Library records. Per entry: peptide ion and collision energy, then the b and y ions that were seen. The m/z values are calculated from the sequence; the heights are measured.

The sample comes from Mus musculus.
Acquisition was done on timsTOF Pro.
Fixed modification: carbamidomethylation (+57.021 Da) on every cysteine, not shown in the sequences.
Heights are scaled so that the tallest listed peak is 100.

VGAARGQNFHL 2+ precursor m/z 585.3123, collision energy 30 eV
530.272 = 15 (y_4)
640.353 = 85 (b_7)
715.352 = 100 (y_6)
754.395 = 78 (b_8)
901.464 = 36 (b_9)
1070.549 = 49 (y_10)

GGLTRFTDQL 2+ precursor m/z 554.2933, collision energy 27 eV
485.283 = 45 (b_5)
632.352 = 100 (b_6)
733.399 = 91 (b_7)
779.405 = 46 (y_6)
848.426 = 53 (b_8)
880.452 = 88 (y_7)
976.485 = 75 (b_9)

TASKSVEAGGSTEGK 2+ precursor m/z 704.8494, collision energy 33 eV
333.177 = 55 (y_3)
574.320 = 60 (b_6)
635.299 = 59 (y_7)
706.337 = 100 (y_8)
774.399 = 47 (b_8)
835.379 = 57 (y_9)
1021.480 = 25 (y_11)

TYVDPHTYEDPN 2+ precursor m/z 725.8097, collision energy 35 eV
345.140 = 70 (y_3)
364.187 = 25 (b_3)
479.214 = 66 (b_4)
637.246 = 100 (y_5)
713.325 = 70 (b_6)
738.294 = 47 (y_6)
814.373 = 36 (b_7)
972.406 = 96 (y_8)
1087.433 = 27 (y_9)

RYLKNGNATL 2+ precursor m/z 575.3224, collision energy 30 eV
320.172 = 57 (b_2)
418.230 = 33 (y_4)
433.256 = 100 (b_3)
475.251 = 68 (y_5)
561.351 = 71 (b_4)
589.294 = 28 (y_6)
675.394 = 37 (b_5)
717.389 = 97 (y_7)
732.415 = 75 (b_6)
830.473 = 18 (y_8)
846.458 = 59 (b_7)
917.495 = 50 (b_8)
993.536 = 45 (y_9)
1018.543 = 51 (b_9)

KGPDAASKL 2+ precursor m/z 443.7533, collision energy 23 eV
347.229 = 54 (y_3)
398.203 = 94 (b_4)
418.266 = 40 (y_4)
469.241 = 19 (b_5)
489.303 = 100 (y_5)
540.278 = 55 (b_6)
604.330 = 66 (y_6)
627.310 = 99 (b_7)
701.383 = 44 (y_7)
755.405 = 15 (b_8)
758.404 = 57 (y_8)

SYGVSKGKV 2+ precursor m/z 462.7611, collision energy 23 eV
308.124 = 41 (b_3)
407.193 = 39 (b_4)
431.298 = 20 (y_4)
518.330 = 46 (y_5)
617.398 = 32 (y_6)
622.320 = 4 (b_6)
674.420 = 100 (y_7)
807.436 = 15 (b_8)
837.483 = 25 (y_8)

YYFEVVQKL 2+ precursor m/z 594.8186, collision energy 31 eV
327.134 = 93 (b_2)
388.255 = 59 (y_3)
474.202 = 53 (b_3)
487.324 = 100 (y_4)
586.392 = 76 (y_5)
603.245 = 70 (b_4)
702.313 = 56 (b_5)
715.435 = 44 (y_6)
862.503 = 72 (y_7)
1025.567 = 50 (y_8)

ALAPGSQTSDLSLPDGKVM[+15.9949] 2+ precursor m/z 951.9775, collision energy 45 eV
497.272 = 33 (b_6)
565.265 = 38 (y_5)
625.330 = 19 (b_7)
662.318 = 100 (y_6)
775.402 = 67 (y_7)
862.434 = 17 (y_8)
1041.521 = 48 (b_11)

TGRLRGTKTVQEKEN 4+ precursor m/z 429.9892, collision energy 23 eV
371.720 = 52 (b_7^2)
390.198 = 47 (y_3)
435.767 = 80 (b_8^2)
486.291 = 56 (b_9^2)
519.241 = 44 (y_4)
535.825 = 49 (b_10^2)
599.854 = 38 (b_11^2)
641.384 = 53 (b_6)
647.299 = 100 (y_5)
664.376 = 69 (b_12^2)
728.423 = 56 (b_13^2)
746.368 = 54 (y_6)